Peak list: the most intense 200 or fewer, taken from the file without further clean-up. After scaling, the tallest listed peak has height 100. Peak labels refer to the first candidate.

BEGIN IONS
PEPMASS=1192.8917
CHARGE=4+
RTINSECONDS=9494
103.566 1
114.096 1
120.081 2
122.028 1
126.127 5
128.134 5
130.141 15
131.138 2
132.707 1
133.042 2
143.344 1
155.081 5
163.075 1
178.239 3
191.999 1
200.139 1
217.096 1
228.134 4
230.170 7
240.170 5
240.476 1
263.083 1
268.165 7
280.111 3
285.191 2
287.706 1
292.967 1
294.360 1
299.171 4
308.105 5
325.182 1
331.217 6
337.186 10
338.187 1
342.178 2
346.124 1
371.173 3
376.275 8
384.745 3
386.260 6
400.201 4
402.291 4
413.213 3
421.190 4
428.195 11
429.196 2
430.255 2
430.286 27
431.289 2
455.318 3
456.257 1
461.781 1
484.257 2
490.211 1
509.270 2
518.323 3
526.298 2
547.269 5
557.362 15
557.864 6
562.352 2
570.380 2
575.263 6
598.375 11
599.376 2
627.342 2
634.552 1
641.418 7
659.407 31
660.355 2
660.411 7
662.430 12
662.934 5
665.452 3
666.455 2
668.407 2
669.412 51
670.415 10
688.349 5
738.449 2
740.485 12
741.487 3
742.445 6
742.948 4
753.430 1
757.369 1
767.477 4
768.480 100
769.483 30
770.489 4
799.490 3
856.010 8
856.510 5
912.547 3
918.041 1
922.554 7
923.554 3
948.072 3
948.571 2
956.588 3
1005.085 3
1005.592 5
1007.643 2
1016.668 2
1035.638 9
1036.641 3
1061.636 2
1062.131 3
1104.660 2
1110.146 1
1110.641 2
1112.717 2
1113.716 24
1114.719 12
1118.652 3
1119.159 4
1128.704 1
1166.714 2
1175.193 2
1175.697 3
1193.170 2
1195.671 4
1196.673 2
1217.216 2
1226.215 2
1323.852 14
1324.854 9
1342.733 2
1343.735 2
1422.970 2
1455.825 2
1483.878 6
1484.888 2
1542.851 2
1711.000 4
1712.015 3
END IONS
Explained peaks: 376.275 y1+ +K[TMT6plex]; 562.352 y2+ +W; 659.407 y3+ +P; 1016.668 y4+ +K[TMT6plex]; 1113.716 y5+ +P; 557.362 y5++; 1323.852 y7+ +PL; 662.430 y7++; 1483.878 y8+ +C[Carbamidomethyl]; 742.445 y8++; 1711.000 y10+ +NL; 856.010 y10++; 912.547 y11++ +I; 948.072 y12++ +A; 1005.085 y13++ +N; 1061.636 y14++ +L; 1118.652 y15++ +N; 1175.193 y16++ +L; 331.217 b1+ +[TMT6plex]-T; 430.286 b2+ +V; 598.375 b4+ +PA; 669.412 b5+ +A; 768.480 b6+ +V; 922.554 b8+ +PG; 1035.638 b9+ +I; 1195.671 b10+ +C[Carbamidomethyl]; 1342.733 b11+ +F; 1455.825 b12+ +L; 1542.851 b13+ +S; 1110.146 y15-NH3++; 1217.216 y17-NH3++; 402.291 a2+; 570.380 a4+; 641.418 a5+; 740.485 a6+; 1007.643 a9+; 155.081 int PG; 200.139 int LN-CO; 228.134 int LN; 268.165 int VPA; 280.111 int C[Carbamidomethyl]F-CO; 299.171 int LNA; 308.105 int C[Carbamidomethyl]F; 342.178 int NLN; 346.124 int SEE; 371.173 int LC[Carbamidomethyl]P; 413.213 int NLNA; 421.190 int IC[Carbamidomethyl]F; 428.195 int PGIC[Carbamidomethyl]; 455.318 int PK[TMT6plex]; 484.257 int LC[Carbamidomethyl]PL; 575.263 int PGIC[Carbamidomethyl]F; 665.452 int PLPK[TMT6plex]; 688.349 int PGIC[Carbamidomethyl]FL; 738.449 int PK[TMT6plex]PW; 120.081 F immonium; 133.042 C(cam) immonium; 230.170 whole tag; 126.127 reporter; 128.134 reporter; 130.141 reporter; 131.138 reporter; 429.196 int PGIC[Carbamidomethyl] isotope; 431.289 b2+ isotope; 557.864 y5++ isotope; 599.376 b4+ isotope; 660.411 y3+ isotope; 662.934 y7++ isotope; 666.455 int PLPK[TMT6plex] isotope; 670.415 b5+ isotope; 741.487 a6+ isotope; 742.948 y8++ isotope; 769.483 b6+ isotope; 770.489 b6+ 2nd isotope; 856.510 y10++ isotope; 923.554 b8+ isotope; 948.571 y12++ isotope; 1005.592 y13++ isotope; 1036.641 b9+ isotope; 1062.131 y14++ isotope; 1110.641 y15-NH3++ isotope; 1114.719 y5+ isotope; 1119.159 y15++ isotope; 1175.697 y16++ isotope; 1196.673 b10+ isotope; 1324.854 y7+ isotope; 1343.735 b11+ isotope; 1484.888 y8+ isotope; 1712.015 y10+ isotope
Candidate peptides:
1. [TMT6plex]-TVPAAVPGIC[Carbamidomethyl]FLSGGMSEEDATLNLNAINLC[Carbamidomethyl]PLPK[TMT6plex]PWK[TMT6plex], probability 99%
Elemental formula: C206[13C]12H350N49[15N]3O60S3
Precursor error: -0.7 ppm
Explained intensity: 87%
Bonds covered: 25 of 37
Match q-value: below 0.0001
Protein: Fructose-bisphosphate aldolase (ALDOB, A0ABI7WN22)
Organism: Felis catus
Measured neutral mass: 4767.538 Da

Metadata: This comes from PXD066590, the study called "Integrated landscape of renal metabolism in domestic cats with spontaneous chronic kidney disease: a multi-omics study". The biological source of the sample is Felis catus. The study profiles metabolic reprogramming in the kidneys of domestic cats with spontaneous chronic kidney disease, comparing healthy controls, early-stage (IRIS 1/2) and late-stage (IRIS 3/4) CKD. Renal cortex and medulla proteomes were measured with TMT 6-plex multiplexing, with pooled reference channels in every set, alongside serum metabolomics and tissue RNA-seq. Proteolysis: trypsin. MS/MS acquired on Orbitrap Fusion Lumos.